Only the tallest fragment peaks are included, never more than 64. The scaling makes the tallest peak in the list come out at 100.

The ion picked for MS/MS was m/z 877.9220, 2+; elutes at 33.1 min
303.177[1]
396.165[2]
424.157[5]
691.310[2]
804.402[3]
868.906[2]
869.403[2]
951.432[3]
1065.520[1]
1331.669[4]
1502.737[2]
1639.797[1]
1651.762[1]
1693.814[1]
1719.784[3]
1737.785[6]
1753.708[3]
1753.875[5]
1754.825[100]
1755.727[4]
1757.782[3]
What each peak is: p+ 1754.825, b4+ 424.157, y12+ 1331.669, y8+ 951.432, b8+ 804.402, p-NH3++ 869.403, b7+ 691.310, p-H2O++ 868.906, y14+ 1502.737, a4+ 396.165, y15+ 1639.797, y2+ 303.177
Sequences that fit:
- DHGNPGLISGFNQDQR	0.90
Mods: none; Molecular formula: C73H111N25O26; Error: +9.2 ppm; Organism: Chryseobacterium nematophagum; Neutral mass: 1753.829 Da; Residues the ladder does not order: G3-N4, P5-L7, S9-D14, Q15-R16

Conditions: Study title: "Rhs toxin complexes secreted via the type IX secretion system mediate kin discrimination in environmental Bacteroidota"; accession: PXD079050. The origin of the sample is Chryseobacterium nematophagum. The sample: material: culture supernatant (secreted proteins); time: overnight culture; extract: TCA precipitation. Enzyme used for proteolysis: trypsin. For these measurements the instrument was timsTOF HT.